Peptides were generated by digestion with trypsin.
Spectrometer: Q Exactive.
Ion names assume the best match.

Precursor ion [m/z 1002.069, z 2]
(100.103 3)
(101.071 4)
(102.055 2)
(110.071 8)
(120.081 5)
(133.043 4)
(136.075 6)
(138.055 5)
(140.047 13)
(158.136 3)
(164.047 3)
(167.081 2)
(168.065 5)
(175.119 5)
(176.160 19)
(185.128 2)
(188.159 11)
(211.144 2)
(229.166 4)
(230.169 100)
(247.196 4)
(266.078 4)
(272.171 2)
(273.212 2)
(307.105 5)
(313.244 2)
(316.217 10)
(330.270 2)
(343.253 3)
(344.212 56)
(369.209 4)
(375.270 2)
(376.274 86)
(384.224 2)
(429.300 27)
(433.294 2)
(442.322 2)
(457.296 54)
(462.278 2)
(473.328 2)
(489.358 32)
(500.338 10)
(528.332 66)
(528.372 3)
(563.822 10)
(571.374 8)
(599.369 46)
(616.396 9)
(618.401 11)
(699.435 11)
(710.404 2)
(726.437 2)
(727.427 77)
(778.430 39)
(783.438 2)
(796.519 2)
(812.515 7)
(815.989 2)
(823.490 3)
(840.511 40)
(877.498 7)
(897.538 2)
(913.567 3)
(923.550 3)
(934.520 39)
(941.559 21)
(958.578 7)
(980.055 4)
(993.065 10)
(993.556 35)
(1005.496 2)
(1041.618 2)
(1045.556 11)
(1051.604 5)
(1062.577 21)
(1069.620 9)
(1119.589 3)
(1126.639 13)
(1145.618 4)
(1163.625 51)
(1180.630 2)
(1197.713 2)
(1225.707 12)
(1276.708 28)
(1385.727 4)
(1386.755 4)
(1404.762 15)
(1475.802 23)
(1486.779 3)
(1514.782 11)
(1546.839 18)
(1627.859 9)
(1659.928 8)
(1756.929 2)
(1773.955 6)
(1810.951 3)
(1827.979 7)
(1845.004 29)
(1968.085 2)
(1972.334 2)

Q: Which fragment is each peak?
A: 376.274 is y1, 489.358 is y2, 618.401 is y3, 778.430 is y4, 877.498 is y5, 934.520 is y6, 1062.577 is y7, 1163.625 is y8, 1276.708 is y9, 1404.762 is y10, 1475.802 is y11, 1546.839 is y12, 1659.928 is y13, 344.212 is b1, 457.296 is b2, 528.332 is b3, 599.369 is b4, 727.427 is b5, 840.511 is b6, 941.559 is b7, 1069.620 is b8, 1126.639 is b9, 1225.707 is b10, 1385.727 is b11, 1514.782 is b12, 1627.859 is b13, 1045.556 is y7-NH3, 1145.618 is y8-H2O, 1386.755 is y10-H2O, 710.404 is b5-NH3, 823.490 is b6-NH3, 923.550 is b7-H2O, 1051.604 is b8-H2O, 316.217 is a1, 429.300 is a2, 500.338 is a3, 571.374 is a4, 699.435 is a5, 812.515 is a6, 913.567 is a7, 1041.618 is a8, 1197.713 is a10, 1486.779 is a12, 993.065 is prec-H2O 2+, 993.556 is prec-NH3 2+, 185.128 is int. LA, 384.224 is int. LAAQ, 101.071 is immonium Q, 102.055 is immonium E, 133.043 is immonium C(cam), 230.169 is intact tag

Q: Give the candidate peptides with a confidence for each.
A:
1. [+229.1629]-NLAAQITQGVC[+57.0215]EIK[+229.1629]: very high, 99%

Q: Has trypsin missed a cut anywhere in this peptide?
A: Zero.

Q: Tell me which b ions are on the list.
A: b1, b2, b3, b4, b5, b6, b7, b8, b9, b10, b11, b12 and b13.

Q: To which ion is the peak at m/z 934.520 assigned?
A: That peak, m/z 934.520, is y6: the last 6 residues (GVCEIK), charge 1+.

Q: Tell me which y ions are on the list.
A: y1, y2, y3, y4, y5, y6, y7, y8, y9, y10, y11, y12 and y13.